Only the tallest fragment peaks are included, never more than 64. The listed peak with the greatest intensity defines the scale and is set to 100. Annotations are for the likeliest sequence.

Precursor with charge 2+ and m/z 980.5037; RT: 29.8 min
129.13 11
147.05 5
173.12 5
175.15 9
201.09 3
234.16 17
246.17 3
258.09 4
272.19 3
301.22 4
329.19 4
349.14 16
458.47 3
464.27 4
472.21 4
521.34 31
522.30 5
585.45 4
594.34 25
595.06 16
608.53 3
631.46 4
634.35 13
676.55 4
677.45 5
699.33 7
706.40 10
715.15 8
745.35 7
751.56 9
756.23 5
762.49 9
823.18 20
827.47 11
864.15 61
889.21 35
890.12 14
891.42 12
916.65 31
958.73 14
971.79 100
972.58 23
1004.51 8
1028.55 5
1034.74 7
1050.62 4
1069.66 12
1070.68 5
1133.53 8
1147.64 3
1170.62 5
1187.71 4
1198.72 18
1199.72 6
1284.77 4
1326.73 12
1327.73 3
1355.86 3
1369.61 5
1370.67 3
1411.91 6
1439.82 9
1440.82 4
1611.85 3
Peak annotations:
- prec-18^2, 971.79
- b15^2, 864.15
- y5, 521.34
- y14^2, 823.18
- b10, 1198.72
- y2, 234.16
- y3, 349.14
- y6, 634.35
- y8, 891.42
- b9, 1069.66
- b11, 1326.73
- b7, 827.47
- y1-18, 129.13
- y7, 762.49
- b12, 1439.82
- y10, 1133.53
- y9, 1004.51
- y7-17, 745.35
- b6, 699.33
- b10+i, 1199.72
- a12, 1411.91
- y5+i, 522.30
- a2, 173.12
- b9+i, 1070.68
- y1, 147.05
- a10, 1170.62
- b4, 472.21
- y4, 464.27
- b12+i, 1440.82
- b5, 585.45
- y11^2, 631.46
- b2, 201.09
- b11+i, 1327.73
- b14, 1611.85
Peptide candidates:
* TVDRLNKELEQIGDDSK	0.99
Elemental formula: C81H138N24O32
Theoretical neutral mass: 1958.9909 Da
Precursor error: +1.0 ppm
Share of listed intensity explained: 62%
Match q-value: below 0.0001
Protein: Cingulin (Cgn, P59242)
Order taken from the database: T1-V2

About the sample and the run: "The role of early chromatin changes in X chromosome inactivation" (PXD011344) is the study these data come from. Sample organism: Mus musculus. Sample details: strain: TX1072 female embryonic stem cell line or derived clone; material: embryonic stem cell nuclear extract; extract: anti-FLAG immunoprecipitation, on-bead digest. Digestion protease: trypsin. The measurements used Orbitrap Fusion as the mass spectrometer and HCD for fragmentation. Fragments were measured at unit resolution, so match them within 0.5 m/z.